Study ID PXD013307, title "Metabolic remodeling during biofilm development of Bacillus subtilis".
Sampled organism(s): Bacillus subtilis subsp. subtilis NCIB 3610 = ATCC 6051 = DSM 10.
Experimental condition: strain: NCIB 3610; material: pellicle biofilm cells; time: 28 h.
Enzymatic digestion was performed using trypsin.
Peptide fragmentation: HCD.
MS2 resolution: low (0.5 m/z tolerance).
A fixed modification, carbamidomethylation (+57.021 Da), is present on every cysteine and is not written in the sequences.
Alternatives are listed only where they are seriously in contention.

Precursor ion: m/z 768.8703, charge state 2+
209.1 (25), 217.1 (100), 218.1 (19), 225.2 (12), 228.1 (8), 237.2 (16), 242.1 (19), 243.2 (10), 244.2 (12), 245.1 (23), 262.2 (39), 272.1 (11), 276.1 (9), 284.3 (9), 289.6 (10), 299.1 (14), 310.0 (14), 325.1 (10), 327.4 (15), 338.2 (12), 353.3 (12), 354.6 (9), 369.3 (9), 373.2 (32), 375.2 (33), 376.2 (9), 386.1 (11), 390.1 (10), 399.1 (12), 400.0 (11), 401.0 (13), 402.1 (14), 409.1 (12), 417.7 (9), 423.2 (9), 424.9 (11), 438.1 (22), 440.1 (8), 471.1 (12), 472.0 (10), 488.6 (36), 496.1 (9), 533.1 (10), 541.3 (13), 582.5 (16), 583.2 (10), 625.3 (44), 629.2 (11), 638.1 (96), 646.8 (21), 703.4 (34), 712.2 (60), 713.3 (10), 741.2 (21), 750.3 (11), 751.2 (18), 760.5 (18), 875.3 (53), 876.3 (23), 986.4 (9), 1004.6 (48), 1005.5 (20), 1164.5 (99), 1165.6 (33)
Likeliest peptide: MLQCEYSHLISR
Reliability: 99%
PTMs: only the fixed ones; Precursor mass error: +2.3 ppm; Matched intensity: 50%; Cleavages seen: 9 of 11; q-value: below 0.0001; Residues the ladder does not order: H8-L9, S11-R12
Ions assigned:
a2+	217.1
b2+	245.1
y2+	262.2
b3+	373.2
y3+	375.2
y3+ isotope	376.2
b4+	533.1
y5+	625.3
y10++	646.8
y11++	703.4
y6+	712.2
y6+ isotope	713.3
y7+	875.3
y7+ isotope	876.3
y8+	1004.6
y8+ isotope	1005.5
y9+	1164.5
y9+ isotope	1165.6